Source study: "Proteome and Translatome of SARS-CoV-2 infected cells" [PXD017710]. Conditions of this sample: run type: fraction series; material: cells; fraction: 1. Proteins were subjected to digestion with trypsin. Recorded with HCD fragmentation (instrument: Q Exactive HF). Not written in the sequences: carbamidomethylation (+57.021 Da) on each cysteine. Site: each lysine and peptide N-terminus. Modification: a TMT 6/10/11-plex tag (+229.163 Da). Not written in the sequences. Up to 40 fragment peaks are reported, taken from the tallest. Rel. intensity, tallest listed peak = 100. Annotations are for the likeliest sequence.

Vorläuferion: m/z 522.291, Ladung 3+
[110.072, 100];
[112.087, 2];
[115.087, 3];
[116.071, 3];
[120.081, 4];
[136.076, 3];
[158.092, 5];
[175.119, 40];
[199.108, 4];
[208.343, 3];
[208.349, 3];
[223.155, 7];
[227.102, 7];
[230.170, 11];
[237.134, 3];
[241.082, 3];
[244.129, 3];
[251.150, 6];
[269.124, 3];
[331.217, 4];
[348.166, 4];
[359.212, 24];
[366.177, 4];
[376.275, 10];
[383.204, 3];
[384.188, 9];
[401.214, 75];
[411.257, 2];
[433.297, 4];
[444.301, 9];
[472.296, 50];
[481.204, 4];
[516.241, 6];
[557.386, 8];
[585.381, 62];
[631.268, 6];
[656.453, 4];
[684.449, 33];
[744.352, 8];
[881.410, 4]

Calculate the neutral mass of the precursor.
Computed: 1563.851 Da. Method: (m/z − 1.00728) × 3.

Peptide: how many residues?
It contains 11 residues.

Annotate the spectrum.
110.072 [imm(H)], 112.087 [imm(R-NH3)], 158.092 [y_1-NH3], 175.119 [y_1], 199.108 [internal PE-CO], 223.155 [internal HL-CO], 227.102 [internal PE], 230.170 [intact tag], 237.134 [internal VH], 251.150 [internal HL], 331.217 [a_1], 359.212 [b_1], 366.177 [internal HLD], 383.204 [y_3-H2O], 384.188 [y_3-NH3], 401.214 [y_3], 411.257 [b_5^2], 444.301 [a_2], 472.296 [b_2], 481.204 [internal HLDD], 516.241 [y_4], 557.386 [a_3], 585.381 [b_3], 631.268 [y_5], 656.453 [a_4], 684.449 [b_4], 744.352 [y_6], 881.410 [y_7]

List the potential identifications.
ELLVHLDDPER (99%)

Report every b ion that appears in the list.
b1, b2, b3, b4 and b5.

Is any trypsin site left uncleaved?
There are none.